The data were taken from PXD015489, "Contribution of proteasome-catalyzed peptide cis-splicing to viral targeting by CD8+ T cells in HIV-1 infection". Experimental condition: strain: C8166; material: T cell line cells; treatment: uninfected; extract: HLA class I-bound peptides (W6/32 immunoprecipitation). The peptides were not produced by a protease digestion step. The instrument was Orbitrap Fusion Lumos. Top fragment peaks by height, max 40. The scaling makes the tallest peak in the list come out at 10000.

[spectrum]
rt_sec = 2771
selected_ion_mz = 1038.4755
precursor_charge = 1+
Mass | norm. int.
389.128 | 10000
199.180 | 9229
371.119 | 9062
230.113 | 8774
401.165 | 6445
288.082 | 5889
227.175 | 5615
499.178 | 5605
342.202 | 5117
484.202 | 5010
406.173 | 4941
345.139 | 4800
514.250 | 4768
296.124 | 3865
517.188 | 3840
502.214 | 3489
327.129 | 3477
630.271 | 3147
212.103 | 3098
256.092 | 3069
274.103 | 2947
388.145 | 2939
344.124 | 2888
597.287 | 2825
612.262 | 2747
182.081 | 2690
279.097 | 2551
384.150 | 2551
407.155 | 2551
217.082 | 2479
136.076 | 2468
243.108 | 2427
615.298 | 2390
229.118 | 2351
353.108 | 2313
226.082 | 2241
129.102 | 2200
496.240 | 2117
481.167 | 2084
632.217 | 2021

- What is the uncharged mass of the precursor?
  Neutral mass = 1 × (m/z − 1.00728) = 1037.468 Da.

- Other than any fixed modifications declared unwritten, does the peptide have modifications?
  None to report.

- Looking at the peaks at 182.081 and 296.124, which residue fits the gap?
  The spacing comes out at 114.043. That corresponds to asparagine (N), residue mass 114.043.

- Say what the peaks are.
  y1 +Y: 182.081
y2 +N: 296.124
b2 +LL: 227.175
b3 +D: 342.202
b5 +GD: 514.250
b6 +T: 615.298
y3-18: 406.173
b5-18: 496.240
b6-18: 597.287
a2: 199.180
internal GDT-18: 256.092
internal GDT: 274.103
internal DGD: 288.082
internal DTQ-18: 327.129
internal DTQ: 345.139
internal DGDT: 389.128
internal LDGD: 401.165
imm. Y: 136.076

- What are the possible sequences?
  LLDGDTQNY (confidence 99%)

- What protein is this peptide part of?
  BTB/POZ domain-containing protein 9 (BTBD9, Q96Q07), residues 295 to 303.

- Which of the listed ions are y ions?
  y1 and y2.

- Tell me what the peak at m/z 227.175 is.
  The signal at m/z 227.175 is annotated b2: the first 2 residues (LL), charge 1+.